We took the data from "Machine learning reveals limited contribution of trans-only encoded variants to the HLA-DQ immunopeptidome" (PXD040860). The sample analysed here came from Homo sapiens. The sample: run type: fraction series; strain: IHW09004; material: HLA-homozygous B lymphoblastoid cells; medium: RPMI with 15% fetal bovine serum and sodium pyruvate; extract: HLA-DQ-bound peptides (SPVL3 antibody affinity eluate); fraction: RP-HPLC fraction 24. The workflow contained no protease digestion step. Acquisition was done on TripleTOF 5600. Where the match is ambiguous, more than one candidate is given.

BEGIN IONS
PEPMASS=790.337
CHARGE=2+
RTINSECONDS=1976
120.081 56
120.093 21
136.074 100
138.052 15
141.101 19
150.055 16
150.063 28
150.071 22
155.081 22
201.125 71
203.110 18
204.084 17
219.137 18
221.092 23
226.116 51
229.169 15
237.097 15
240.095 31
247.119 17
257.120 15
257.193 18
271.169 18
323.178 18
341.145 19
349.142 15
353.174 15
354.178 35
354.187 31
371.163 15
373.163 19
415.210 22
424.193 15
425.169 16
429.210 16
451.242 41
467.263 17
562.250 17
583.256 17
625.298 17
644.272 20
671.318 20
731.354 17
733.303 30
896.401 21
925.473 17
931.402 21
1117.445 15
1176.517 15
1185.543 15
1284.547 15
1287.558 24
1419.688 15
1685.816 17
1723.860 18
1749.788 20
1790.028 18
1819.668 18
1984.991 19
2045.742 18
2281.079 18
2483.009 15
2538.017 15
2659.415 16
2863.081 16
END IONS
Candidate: SDPENTTWADIEAM
P(correct): 0.90
Mods: none
Theoretical neutral mass: 1578.6508 Da
Cleavages seen: 5 of 13
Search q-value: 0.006
Protein match: Next to BRCA1 gene 1 protein (NBR1, Q14596)
Neutral mass: 1578.659 Da
Residues the ladder does not order: S1-T6, T7-W8, A9-D10, I11-E12
Peaks accounted for:
  150.055 y1
  221.092 y2
  644.272 b6
  931.402 b8
  1117.445 b10